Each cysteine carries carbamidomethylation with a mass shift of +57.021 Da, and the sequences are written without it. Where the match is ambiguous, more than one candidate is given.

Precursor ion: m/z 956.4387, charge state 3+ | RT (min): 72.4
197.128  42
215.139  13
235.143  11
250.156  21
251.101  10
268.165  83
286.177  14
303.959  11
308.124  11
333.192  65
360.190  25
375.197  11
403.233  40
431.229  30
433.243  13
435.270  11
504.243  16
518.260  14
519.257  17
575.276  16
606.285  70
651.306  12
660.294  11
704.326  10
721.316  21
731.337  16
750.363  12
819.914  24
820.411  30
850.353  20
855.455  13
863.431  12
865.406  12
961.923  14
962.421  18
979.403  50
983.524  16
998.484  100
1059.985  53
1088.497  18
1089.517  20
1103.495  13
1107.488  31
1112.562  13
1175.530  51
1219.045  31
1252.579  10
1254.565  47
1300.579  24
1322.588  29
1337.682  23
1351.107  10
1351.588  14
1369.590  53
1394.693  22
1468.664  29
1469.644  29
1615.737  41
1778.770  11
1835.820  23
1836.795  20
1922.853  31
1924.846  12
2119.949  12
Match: APVYSGSSPVSGYFVDFKEEDSGEWK
Estimated confidence: almost certain
Modifications: none; Elemental formula: C131H183N29O44; Matched intensity: 67%; From protein: Myomesin 2 (Myom2, Q14BI5); Location: 835-860; Organism: Mus musculus; Precursor neutral mass: 2866.294 Da
Peaks accounted for:
| m/z | ion |
|---|---|
| 197.128 | int(PV) |
| 250.156 | b3-H2O |
| 251.101 | int(YS) |
| 268.165 | b3 |
| 308.124 | int(YSG) |
| 333.192 | y2 |
| 360.190 | int(PVY) |
| 403.233 | a4 |
| 431.229 | b4 |
| 504.243 | int(PVYSG) |
| 518.260 | b5 |
| 519.257 | y4 |
| 575.276 | b6 |
| 606.285 | y5 |
| 721.316 | y6 |
| 731.337 | b8-H2O |
| 850.353 | y7 |
| 961.923 | y16^2 |
| 962.421 | y16^2 M+1 |
| 979.403 | y8 |
| 1059.985 | y18^2 |
| 1089.517 | b12 |
| 1103.495 | y19^2 |
| 1107.488 | y9 |
| 1175.530 | y21^2 |
| 1219.045 | y22^2 |
| 1252.579 | b13 |
| 1254.565 | y10 |
| 1300.579 | y23^2 |
| 1351.588 | y11-H2O |
| 1369.590 | y11 |
| 1468.664 | y12 |
| 1615.737 | y13 |
| 1778.770 | y14 |
| 1835.820 | y15 |
| 1922.853 | y16 |

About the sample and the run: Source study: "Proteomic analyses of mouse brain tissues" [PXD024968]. The sample was taken from Mus musculus. Protease for the digest: trypsin. Instrument: Q Exactive HF, HCD.